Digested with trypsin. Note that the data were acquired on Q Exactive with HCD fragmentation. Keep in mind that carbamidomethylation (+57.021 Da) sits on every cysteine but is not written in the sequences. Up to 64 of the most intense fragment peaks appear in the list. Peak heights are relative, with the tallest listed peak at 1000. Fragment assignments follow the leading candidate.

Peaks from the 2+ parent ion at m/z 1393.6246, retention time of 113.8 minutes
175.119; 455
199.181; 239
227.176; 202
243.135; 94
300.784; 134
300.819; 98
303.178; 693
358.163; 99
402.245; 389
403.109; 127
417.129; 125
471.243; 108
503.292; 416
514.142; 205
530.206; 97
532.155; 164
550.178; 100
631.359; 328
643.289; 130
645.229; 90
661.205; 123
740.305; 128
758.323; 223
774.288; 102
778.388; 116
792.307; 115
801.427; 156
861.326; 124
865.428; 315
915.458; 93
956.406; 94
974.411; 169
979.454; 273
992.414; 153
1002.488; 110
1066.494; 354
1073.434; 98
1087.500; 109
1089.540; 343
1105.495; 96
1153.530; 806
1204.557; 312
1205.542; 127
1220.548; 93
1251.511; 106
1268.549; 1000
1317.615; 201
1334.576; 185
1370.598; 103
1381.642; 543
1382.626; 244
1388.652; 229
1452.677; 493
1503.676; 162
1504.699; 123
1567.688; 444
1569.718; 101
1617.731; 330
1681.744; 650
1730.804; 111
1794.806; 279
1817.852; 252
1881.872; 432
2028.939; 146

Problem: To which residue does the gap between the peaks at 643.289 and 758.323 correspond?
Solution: The spacing comes out at 115.034. That corresponds to aspartate (D), residue mass 115.027.

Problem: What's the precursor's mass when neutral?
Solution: Result 2785.235 Da; calc: (m/z − 1.00728) × 2.

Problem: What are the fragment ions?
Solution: 175.119 [y1], 199.181 [a2], 227.176 [b2], 243.135 [int. LE], 303.178 [y2], 358.163 [int. LED], 402.245 [y3], 403.109 [int. DGDD], 471.243 [b4], 503.292 [y4], 631.359 [y5], 643.289 [b6], 740.305 [b7-18], 758.323 [b7], 778.388 [y6], 801.427 [y7-64], 865.428 [y7], 974.411 [b9-18], 979.454 [y8], 992.414 [b9], 1066.494 [y9], 1087.500 [b10-18], 1105.495 [b10], 1153.530 [y10], 1204.557 [y11-64], 1251.511 [y11-17], 1268.549 [y11], 1334.576 [b12], 1381.642 [y12], 1452.677 [y13], 1567.688 [y14], 1681.744 [y15], 1794.806 [y16], 1817.852 [y17-64], 1881.872 [y17], 2028.939 [y18]

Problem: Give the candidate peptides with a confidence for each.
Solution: LLEDGDDFSLNDALDSSNSM(+15.99)QTVQR - near certain